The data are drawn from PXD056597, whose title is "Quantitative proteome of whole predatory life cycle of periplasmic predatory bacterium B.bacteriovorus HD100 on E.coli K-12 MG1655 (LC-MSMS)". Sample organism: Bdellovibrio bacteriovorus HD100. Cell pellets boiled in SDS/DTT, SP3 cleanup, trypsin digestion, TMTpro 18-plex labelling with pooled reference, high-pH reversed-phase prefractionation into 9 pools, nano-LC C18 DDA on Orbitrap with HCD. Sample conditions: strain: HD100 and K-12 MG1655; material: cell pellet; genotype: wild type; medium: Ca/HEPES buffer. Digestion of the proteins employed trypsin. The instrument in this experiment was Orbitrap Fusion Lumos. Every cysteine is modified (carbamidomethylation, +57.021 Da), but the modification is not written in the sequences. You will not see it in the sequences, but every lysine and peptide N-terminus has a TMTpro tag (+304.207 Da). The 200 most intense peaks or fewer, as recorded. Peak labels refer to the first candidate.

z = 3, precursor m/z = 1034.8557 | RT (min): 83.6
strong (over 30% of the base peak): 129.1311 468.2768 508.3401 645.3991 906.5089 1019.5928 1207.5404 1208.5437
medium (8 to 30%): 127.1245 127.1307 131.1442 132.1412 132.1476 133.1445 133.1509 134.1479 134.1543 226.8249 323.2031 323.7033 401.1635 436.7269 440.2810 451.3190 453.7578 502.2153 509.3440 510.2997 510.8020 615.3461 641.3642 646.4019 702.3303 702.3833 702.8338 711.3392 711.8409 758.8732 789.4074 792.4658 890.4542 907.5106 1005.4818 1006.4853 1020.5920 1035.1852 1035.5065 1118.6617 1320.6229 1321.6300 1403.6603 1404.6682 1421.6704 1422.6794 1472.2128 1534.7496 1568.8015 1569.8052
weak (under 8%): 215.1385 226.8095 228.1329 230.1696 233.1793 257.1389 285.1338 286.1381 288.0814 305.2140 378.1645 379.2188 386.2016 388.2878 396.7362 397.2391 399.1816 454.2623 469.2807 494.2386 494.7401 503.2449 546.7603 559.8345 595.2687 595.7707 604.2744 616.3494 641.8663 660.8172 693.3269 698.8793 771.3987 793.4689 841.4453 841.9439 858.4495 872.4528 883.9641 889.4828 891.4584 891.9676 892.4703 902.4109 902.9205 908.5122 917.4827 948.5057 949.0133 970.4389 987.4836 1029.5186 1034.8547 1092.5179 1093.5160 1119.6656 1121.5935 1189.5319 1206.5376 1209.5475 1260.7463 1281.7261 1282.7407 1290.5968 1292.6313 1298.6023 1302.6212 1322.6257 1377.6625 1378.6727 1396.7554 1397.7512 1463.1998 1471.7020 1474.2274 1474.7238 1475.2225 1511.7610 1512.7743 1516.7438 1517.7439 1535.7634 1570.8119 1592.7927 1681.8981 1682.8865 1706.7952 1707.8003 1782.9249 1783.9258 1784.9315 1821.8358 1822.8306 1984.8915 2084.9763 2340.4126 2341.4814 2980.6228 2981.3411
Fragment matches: 127.1245 reporter ion | 127.1307 reporter ion | 129.1311 reporter ion | 131.1442 reporter ion | 132.1412 reporter ion | 132.1476 reporter ion | 133.1445 reporter ion | 133.1509 reporter ion | 134.1479 reporter ion | 134.1543 reporter ion | 215.1385 internal IT | 228.1329 internal LN | 257.1389 internal FH-CO | 285.1338 internal FH | 286.1381 internal LGD | 288.0814 internal GDD | 305.2140 tag ion | 323.2031 y3²⁺ | 323.7033 y3²⁺+i | 378.1645 internal DYV | 396.7362 y4²⁺ | 397.2391 y4²⁺+i | 401.1635 internal LGDD | 440.2810 a1 | 451.3190 y1 | 453.7578 y5²⁺ | 454.2623 y5²⁺+i | 468.2768 b1 | 469.2807 b1+i | 508.3401 y2 | 509.3440 y2+i | 510.2997 y6²⁺ | 510.8020 y6²⁺+i | 559.8345 y7²⁺ | 615.3461 b2 | 616.3494 b2+i | 641.3642 y8²⁺ | 641.8663 y8²⁺+i | 645.3991 y3 | 646.4019 y3+i | 698.8793 y9²⁺ | 702.3833 b3 | 771.3987 b4-H2O | 789.4074 b4 | 792.4658 y4 | 793.4689 y4+i | 841.4453 y12²⁺ | 841.9439 y12²⁺+i | 872.4528 b5-H2O | 889.4828 y5-NH3 | 890.4542 b5 | 891.4584 b5+i | 906.5089 y5 | 907.5106 y5+i | 908.5122 y5+2i | 948.5057 y14²⁺ | 949.0133 y14²⁺+i | 1005.4818 b6 | 1006.4853 b6+i | 1019.5928 y6 | 1020.5920 y6+i | 1034.8547 parent³⁺ | 1035.1852 parent³⁺+i | 1092.5179 b7 | 1093.5160 b7+i | 1118.6617 y7 | 1119.6656 y7+i | 1189.5319 b8-H2O | 1207.5404 b8 | 1208.5437 b8+i | 1209.5475 b8+2i | 1281.7261 y8 | 1292.6313 a9 | 1302.6212 b9-H2O | 1320.6229 b9 | 1321.6300 b9+i | 1322.6257 b9+2i | 1396.7554 y9 | 1397.7512 y9+i | 1403.6603 b10-H2O | 1404.6682 b10-H2O+i | 1421.6704 b10 | 1422.6794 b10+i | 1516.7438 b11-H2O | 1517.7439 b11-H2O+i | 1534.7496 b11 | 1535.7634 b11+i | 1568.8015 y11 | 1569.8052 y11+i | 1570.8119 y11+2i | 1706.7952 b13 | 1707.8003 b13+i | 1782.9249 y13 | 1783.9258 y13+i | 1784.9315 y13+2i | 1821.8358 b14 | 1822.8306 b14+i | 1984.8915 b15
Rank 1: YFSSTDSDITLGDDYVLNFHGK
Match confidence: 99%
Modifications: only the fixed ones | Elemental formula: C128[13C]14H210N28[15N]4O45 | Backbone bonds with an ion: 20 of 21 | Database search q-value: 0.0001 | Protein: Uncharacterized protein (Bd0498, Q6MQH0) | Residues: 549-570 | Measured neutral mass: 3101.545 Da